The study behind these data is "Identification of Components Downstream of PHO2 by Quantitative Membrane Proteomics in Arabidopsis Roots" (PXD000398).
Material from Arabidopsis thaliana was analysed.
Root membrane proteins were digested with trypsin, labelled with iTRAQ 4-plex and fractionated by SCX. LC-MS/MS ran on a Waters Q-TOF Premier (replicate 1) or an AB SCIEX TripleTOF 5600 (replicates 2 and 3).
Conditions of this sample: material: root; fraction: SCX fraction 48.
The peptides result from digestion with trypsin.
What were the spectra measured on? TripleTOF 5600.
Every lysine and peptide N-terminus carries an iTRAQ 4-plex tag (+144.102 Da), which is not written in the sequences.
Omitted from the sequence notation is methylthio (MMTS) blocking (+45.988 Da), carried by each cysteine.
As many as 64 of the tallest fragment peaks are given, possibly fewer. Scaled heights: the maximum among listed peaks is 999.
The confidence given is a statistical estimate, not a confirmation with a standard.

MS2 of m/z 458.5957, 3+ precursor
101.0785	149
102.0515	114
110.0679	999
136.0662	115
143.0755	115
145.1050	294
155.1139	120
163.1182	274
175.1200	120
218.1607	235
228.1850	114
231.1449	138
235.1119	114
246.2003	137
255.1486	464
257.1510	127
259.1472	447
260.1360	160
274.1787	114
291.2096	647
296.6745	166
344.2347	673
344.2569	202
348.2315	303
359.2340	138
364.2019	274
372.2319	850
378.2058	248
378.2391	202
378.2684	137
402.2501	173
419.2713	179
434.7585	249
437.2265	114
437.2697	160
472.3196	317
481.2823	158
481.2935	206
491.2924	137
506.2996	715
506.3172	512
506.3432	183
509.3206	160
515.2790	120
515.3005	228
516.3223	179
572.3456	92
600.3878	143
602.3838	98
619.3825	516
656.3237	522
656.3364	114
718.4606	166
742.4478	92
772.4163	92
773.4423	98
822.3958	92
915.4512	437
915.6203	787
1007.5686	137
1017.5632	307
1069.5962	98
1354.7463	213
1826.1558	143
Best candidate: GGLHM[Oxidation]VLSAGK
Est. probability: 99%
Other candidates: nothing close
Error: -6.4 ppm
Matched intensity: 41%
Bond coverage: 9 of 10
Measured neutral mass: 1372.765 Da
Residues the ladder does not order: G1-G2
Peak annotations: Imm-H at 110.0679; b4²⁺ at 255.1486; b2 at 259.1472; y1 at 291.2096; a3 at 344.2347; y2 at 348.2315; b3 at 372.2319; b6²⁺ at 378.2058; y3-NH3 at 402.2501; y3 at 419.2713; b4-H2O at 491.2924; y4 at 506.2996; y5 at 619.3825; b5 at 656.3364; y6 at 718.4606